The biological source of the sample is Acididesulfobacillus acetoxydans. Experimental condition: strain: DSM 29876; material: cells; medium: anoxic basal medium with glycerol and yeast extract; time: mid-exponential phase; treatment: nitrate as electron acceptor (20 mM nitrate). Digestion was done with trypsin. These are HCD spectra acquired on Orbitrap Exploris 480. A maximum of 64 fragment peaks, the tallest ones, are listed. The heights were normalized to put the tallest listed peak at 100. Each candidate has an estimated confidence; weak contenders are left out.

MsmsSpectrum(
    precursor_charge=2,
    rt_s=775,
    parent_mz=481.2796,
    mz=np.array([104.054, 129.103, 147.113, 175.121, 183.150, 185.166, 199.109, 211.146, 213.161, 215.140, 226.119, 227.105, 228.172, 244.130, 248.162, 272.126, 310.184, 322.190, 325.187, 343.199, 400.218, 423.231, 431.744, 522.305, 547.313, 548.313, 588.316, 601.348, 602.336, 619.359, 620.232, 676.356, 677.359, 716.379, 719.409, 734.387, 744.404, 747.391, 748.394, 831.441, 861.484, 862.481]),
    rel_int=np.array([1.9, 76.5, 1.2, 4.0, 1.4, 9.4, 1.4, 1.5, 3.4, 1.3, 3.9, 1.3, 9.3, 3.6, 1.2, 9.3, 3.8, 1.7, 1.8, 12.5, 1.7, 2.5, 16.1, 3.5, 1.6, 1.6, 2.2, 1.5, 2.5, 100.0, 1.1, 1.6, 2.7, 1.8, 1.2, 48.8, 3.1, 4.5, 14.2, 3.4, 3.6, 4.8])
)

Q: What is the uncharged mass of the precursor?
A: In daltons, 960.545, from (m/z − 1.00728) × 2.

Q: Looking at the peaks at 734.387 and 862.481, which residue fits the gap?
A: The gap comes to 128.094. The residue that fits is lysine (K), residue mass 128.095.

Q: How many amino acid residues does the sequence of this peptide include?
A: Its length is 8 residues.

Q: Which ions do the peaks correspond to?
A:
mz,ion
175.121,y1
322.190,y2
522.305,y4
619.359,y5
310.184,y5++
734.387,y6
862.481,y7
431.744,y7++
228.172,b2
343.199,b3
601.348,y5-H2O
602.336,y5-NH3
716.379,y6-H2O
211.146,b2-NH3
325.187,b3-H2O
244.130,internal KD

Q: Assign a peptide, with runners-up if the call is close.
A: VKDPSIFR
Match confidence: very high, 99%